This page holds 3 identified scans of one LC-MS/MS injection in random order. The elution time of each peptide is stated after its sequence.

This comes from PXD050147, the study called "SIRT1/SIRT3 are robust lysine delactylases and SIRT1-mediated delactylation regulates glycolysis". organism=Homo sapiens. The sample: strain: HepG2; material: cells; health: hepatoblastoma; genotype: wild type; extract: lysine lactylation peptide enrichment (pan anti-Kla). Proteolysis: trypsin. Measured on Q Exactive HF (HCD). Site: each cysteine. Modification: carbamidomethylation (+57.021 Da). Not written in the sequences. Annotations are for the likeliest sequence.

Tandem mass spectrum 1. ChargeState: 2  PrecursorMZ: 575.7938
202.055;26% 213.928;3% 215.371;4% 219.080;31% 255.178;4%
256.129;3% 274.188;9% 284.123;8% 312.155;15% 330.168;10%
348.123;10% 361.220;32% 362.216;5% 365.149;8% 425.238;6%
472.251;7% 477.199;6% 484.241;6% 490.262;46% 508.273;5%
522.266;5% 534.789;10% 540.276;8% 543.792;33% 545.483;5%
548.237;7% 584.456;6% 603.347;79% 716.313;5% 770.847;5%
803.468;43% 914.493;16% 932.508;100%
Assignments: 274.19 is y2 +VR | 361.22 is y3 +S | 490.26 is y4 +E | 603.35 is y5 +L | 803.47 is y6 +K(+72.02) | 932.51 is y7 +E | 540.28 is y8++ +M(+15.99) | 219.08 is b2 +AM(+15.99) | 348.12 is b3 +E | 548.24 is b4 +K(+72.02) | 472.25 is y4-H2O | 914.49 is y7-H2O | 508.27 is y8-CH4SO++ | 284.12 is b3-CH4SO | 484.24 is b4-CH4SO | 543.79 is parent-CH4SO++ | 312.16 is int EK(+72.02)-H2O | 330.17 is int EK(+72.02) | 477.20 is int M(+15.99)EK(+72.02)
Call: AM(+15.99)EK(+72.02)LESVR (strong, 90%)
RT: 24.3 min

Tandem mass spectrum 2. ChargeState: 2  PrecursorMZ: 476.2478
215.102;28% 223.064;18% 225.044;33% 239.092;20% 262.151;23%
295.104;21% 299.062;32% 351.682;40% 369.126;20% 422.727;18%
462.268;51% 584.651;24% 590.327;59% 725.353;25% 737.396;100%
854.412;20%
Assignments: 262.15 is y2 +SR | 462.27 is y3 +K(+72.02) | 590.33 is y4 +Q | 737.40 is y5 +F | 215.10 is b2 +DV
Call: DVFQK(+72.02)SR (strong, 90%)
RT: 26.6 min

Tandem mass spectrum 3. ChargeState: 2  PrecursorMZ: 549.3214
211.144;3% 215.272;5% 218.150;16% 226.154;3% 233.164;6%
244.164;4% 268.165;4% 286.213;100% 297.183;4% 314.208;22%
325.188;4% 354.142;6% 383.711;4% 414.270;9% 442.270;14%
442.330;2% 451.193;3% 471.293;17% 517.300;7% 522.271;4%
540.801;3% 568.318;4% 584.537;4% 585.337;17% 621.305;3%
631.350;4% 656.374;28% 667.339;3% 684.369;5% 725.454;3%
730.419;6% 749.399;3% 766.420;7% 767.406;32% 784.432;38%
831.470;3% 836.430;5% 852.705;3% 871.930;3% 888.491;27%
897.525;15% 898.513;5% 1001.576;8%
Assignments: 218.15 is y2 +AK | 414.27 is y4 +PV | 471.29 is y5 +G | 585.34 is y6 +N | 656.37 is y7 +A | 784.43 is y8 +Q | 897.53 is y9 +L | 314.21 is b2 +K(+72.02)L | 442.27 is b3 +Q | 684.37 is b6 +ANG | 767.41 is y8-NH3 | 297.18 is b2-NH3 | 667.34 is b6-NH3 | 286.21 is a2 | 540.80 is parent-NH3++ | 268.17 is int PVA | 325.19 is int GPVA
Call: K(+72.02)LQANGPVAK (strong, 90%)
RT: 18.1 min